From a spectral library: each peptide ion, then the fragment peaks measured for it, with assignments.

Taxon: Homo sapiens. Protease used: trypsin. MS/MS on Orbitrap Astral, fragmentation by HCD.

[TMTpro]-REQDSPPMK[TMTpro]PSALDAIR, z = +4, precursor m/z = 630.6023
{112.086, 9} [imm R-NH3]
{158.092, 9} [y1-NH3]
{175.119, 67} [y1]
{230.169, 12}
{295.682, 10} [b2++]
{305.215, 13} [cleaved tag]
{323.225, 10}
{359.239, 82} [y3]
{381.232, 31}
{417.224, 89} [b4++]
{460.742, 40} [b5++]
{478.268, 9}
{559.977, 41} [b9+++]
{560.320, 19}
{587.358, 11} [y5]
{602.334, 14}
{612.008, 13}
{612.598, 9}
{621.671, 10}
{623.325, 13} [b8++]
{637.891, 9} [y9++]
{645.026, 10} [b12+++]
{672.307, 14}
{673.307, 17}
{676.320, 14}
{678.330, 11}
{721.056, 15} [b14+++]
{721.388, 25} [b14+++ M+1]
{721.710, 11}
{723.407, 10}
{739.398, 15}
{744.738, 9} [b15+++]
{745.405, 30}
{751.939, 39} [y11++]
{758.896, 12}
{759.896, 19}
{760.070, 10}
{763.082, 11}
{771.408, 11}
{774.426, 10}
{775.734, 9}
{777.080, 19}
{781.081, 14}
{783.082, 13}
{786.754, 24}
{787.087, 82}
{796.752, 12}
{798.430, 10}
{800.462, 16} [y12++]
{822.546, 9}
{833.446, 20} [b4]
{839.469, 12} [b9++]
{842.473, 100} [y8]
{852.446, 9}
{885.445, 8}
{920.475, 14} [b5]
{1091.043, 14}
{1091.561, 14}
{1099.561, 42}
{1104.580, 14}
{1119.581, 11}
{1262.643, 10}
{1263.659, 14}
{1526.813, 10}
Chance of being right: 0.99

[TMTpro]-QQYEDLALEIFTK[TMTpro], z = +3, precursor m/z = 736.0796
{110.071, 18}
{120.081, 26} [imm F]
{136.076, 23} [imm Y]
{159.091, 7}
{175.119, 5}
{185.128, 7} [int. LA]
{230.170, 5}
{233.179, 9}
{243.132, 12} [int. LE]
{260.105, 7}
{340.187, 10}
{346.162, 5}
{359.175, 7}
{362.701, 6}
{392.180, 6}
{396.739, 5}
{427.222, 10}
{433.275, 10} [b1]
{436.183, 5}
{444.224, 5}
{451.321, 38} [y1]
{468.277, 5}
{476.219, 7}
{484.735, 34}
{498.278, 6}
{507.339, 8}
{508.343, 19}
{527.280, 5}
{541.274, 15}
{551.359, 5}
{552.368, 38} [y2]
{561.328, 29} [b2]
{562.347, 7}
{636.360, 6}
{648.412, 7}
{652.366, 8}
{654.406, 7}
{655.411, 16}
{663.378, 5}
{680.360, 16}
{687.660, 5}
{690.322, 6}
{697.884, 5}
{699.437, 39} [y3]
{724.393, 13} [b3]
{731.385, 9}
{734.112, 11}
{769.446, 6}
{791.465, 8}
{792.464, 15}
{796.154, 11}
{812.522, 6} [y4]
{817.410, 7}
{832.170, 5}
{853.435, 5} [b4]
{929.525, 10}
{941.564, 9} [y5]
{968.462, 100} [b5]
{995.044, 6}
{1081.543, 18} [b6]
{1152.582, 36} [b7]
{1238.265, 5}
{1316.692, 6}
{1394.720, 6} [b9]
Chance of being right: 0.99

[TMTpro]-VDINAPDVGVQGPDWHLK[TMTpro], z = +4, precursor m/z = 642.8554
{110.071, 20} [imm H]
{120.081, 8}
{159.091, 13} [imm W]
{185.091, 13} [int. PD-CO]
{213.087, 96} [int. PD]
{228.134, 8} [int. IN]
{230.169, 7}
{266.113, 8}
{270.108, 12} [int. GPD]
{284.125, 8} [int. APD]
{284.161, 9}
{305.213, 10} [cleaved tag]
{312.155, 9} [int. PDV]
{316.700, 7}
{341.181, 7}
{351.233, 24} [y3++]
{369.177, 23} [int. PDVG]
{373.723, 10}
{376.288, 10} [a1]
{380.154, 7}
{381.143, 10}
{388.701, 8}
{404.282, 27} [b1]
{430.218, 11}
{435.761, 7} [y4-NH3++]
{440.250, 6}
{441.252, 7}
{444.274, 20} [y4++]
{451.319, 80} [y1]
{518.304, 8}
{519.309, 100} [b2]
{550.314, 8} [y6++]
{550.816, 8} [y6++ M+1]
{564.403, 64} [y2]
{576.331, 18}
{578.824, 23} [y7++]
{596.301, 8} [int. PDVGVQ]
{604.403, 8} [a3]
{632.392, 72} [b3]
{633.847, 20} [y8-H2O++]
{634.340, 36} [y8-NH3++]
{638.361, 6}
{662.373, 7}
{701.465, 34} [y3]
{704.280, 7}
{707.374, 14}
{712.393, 6}
{718.441, 7} [a4]
{720.898, 35} [y10++]
{734.674, 9}
{746.435, 96} [b4]
{751.107, 8}
{770.430, 13} [y11++]
{770.930, 15} [y11++ M+1]
{789.478, 10} [a5]
{800.451, 6} [b5-NH3]
{817.368, 8}
{817.472, 62} [b5]
{845.486, 15}
{876.468, 19} [y13++]
{887.544, 13} [y4]
{948.471, 6}
{1029.562, 11}
{1156.641, 19} [y7]
Chance of being right: 0.99

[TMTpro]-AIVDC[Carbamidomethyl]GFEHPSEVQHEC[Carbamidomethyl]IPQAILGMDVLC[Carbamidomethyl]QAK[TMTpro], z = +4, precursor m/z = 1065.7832
{110.071, 42} [imm H]
{226.118, 25} [int. PQ]
{297.155, 66} [int. PQA]
{376.251, 17} [b1]
{382.243, 16}
{406.225, 13}
{410.238, 21} [int. IPQA]
{417.180, 16} [int. LGMD]
{451.319, 100} [y1]
{489.333, 20} [b2]
{522.356, 82} [y2]
{523.323, 21} [int. PQAIL]
{552.729, 14}
{650.414, 54} [y3]
{667.329, 39} [b9++]
{703.430, 29} [b4]
{714.004, 18} [b16+++]
{737.013, 31}
{737.685, 18}
{767.347, 54} [b17+++]
{774.709, 29}
{805.042, 41} [b18+++]
{805.380, 72} [b18+++ M+1]
{810.446, 94} [y4]
{823.894, 17} [b12++]
{843.067, 18}
{863.464, 19} [b5]
{873.422, 34} [b13++]
{880.083, 35} [b20+++]
{894.761, 25}
{903.762, 62} [b21+++]
{907.786, 14}
{923.530, 58} [y5]
{925.025, 13}
{937.454, 17} [b14++]
{937.956, 34} [b14++ M+1]
{941.457, 20} [b22+++]
{965.501, 16}
{967.386, 14}
{979.146, 15} [b23+++]
{1006.485, 20}
{1027.495, 13}
{1041.838, 14} [b25+++]
{1062.281, 18}
{1071.004, 19}
{1080.509, 36}
{1105.012, 18}
{1137.028, 14}
{1137.637, 18} [y7]
{1150.520, 27} [b17++]
{1151.019, 52} [b17++ M+1]
{1162.053, 16}
{1181.892, 15}
{1193.059, 38}
{1196.585, 35} [b8]
{1207.065, 75} [b18++]
{1307.916, 15}
{1320.119, 25}
{1333.656, 27} [b9]
{1355.143, 14} [b21++]
{1397.672, 19}
{1438.761, 17} [y10]
{1873.906, 17} [b14]
{1882.680, 33}
Chance of being right: 0.99

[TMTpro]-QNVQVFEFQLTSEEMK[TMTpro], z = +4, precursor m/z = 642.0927
{110.071, 41}
{120.080, 68} [imm F]
{136.075, 24}
{159.092, 30}
{217.082, 19}
{230.170, 22}
{233.179, 16}
{242.149, 12}
{243.108, 11}
{259.107, 13}
{276.135, 21}
{277.117, 25}
{301.185, 12}
{305.212, 11} [cleaved tag]
{308.172, 12}
{309.697, 25}
{321.697, 20}
{323.695, 17}
{324.102, 14}
{346.123, 13} [int. SEE]
{356.192, 12}
{387.168, 12}
{387.724, 13}
{399.740, 12}
{408.254, 11}
{408.756, 19}
{424.187, 15} [int. FEF]
{433.270, 20} [b1]
{437.259, 17}
{449.771, 19}
{451.318, 93} [y1]
{463.769, 43}
{464.274, 46}
{499.289, 33}
{499.791, 35}
{505.329, 11}
{527.799, 77}
{528.300, 96}
{547.315, 100} [b2]
{563.836, 34}
{577.331, 12}
{577.835, 27}
{581.357, 14}
{582.360, 27} [y2]
{592.337, 12}
{646.387, 19} [b3]
{647.374, 14}
{663.360, 54}
{711.400, 16} [y3]
{769.417, 12}
{774.438, 38} [b4]
{775.427, 13}
{789.408, 14}
{809.146, 23}
{849.154, 11}
{867.846, 13}
{873.515, 44} [b5]
{909.476, 11} [y5-H2O]
{927.474, 11} [y5]
{984.266, 26}
{1020.581, 13} [b6]
{1028.531, 17} [y6]
{1149.628, 16} [b7]
{1296.694, 12} [b8]
Chance of being right: 0.99

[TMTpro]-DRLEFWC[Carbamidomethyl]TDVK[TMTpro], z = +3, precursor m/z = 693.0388
{159.091, 30} [imm W]
{230.169, 18}
{233.179, 6}
{266.174, 6}
{288.673, 8} [b2++]
{295.200, 8}
{296.202, 9}
{305.214, 14} [cleaved tag]
{321.226, 7}
{390.248, 7}
{394.265, 12}
{420.240, 11} [b1]
{451.318, 36} [y1]
{469.273, 6}
{473.276, 6}
{483.272, 8} [b5++]
{533.302, 6}
{550.388, 21} [y2]
{562.312, 7}
{642.326, 11}
{643.910, 10}
{656.323, 12} [b7++]
{661.036, 8}
{665.416, 13} [y3]
{677.375, 6}
{678.373, 6}
{689.963, 7}
{706.850, 8} [b8++]
{710.366, 6}
{711.372, 8}
{764.363, 100} [b9++]
{766.459, 6} [y4]
{779.395, 6}
{801.442, 7} [b4-NH3]
{808.467, 6}
{813.891, 11} [b10++]
{864.941, 9}
{882.510, 7}
{886.949, 6}
{887.458, 13}
{915.479, 8}
{940.481, 9}
{948.511, 20} [b5-NH3]
{951.977, 7}
{952.448, 16}
{952.984, 8}
{958.484, 14}
{959.988, 20}
{961.002, 27}
{961.986, 14}
{964.960, 11}
{965.546, 8} [b5]
{1229.592, 6}
{1296.036, 6}
{1366.592, 6}
{1371.605, 6}
{1527.712, 21} [b9]
{1626.778, 6} [b10]
{1754.840, 11}
{1756.832, 19}
{1762.867, 18}
{1764.857, 12}
{1768.867, 9}
{1787.840, 6}
Chance of being right: 0.99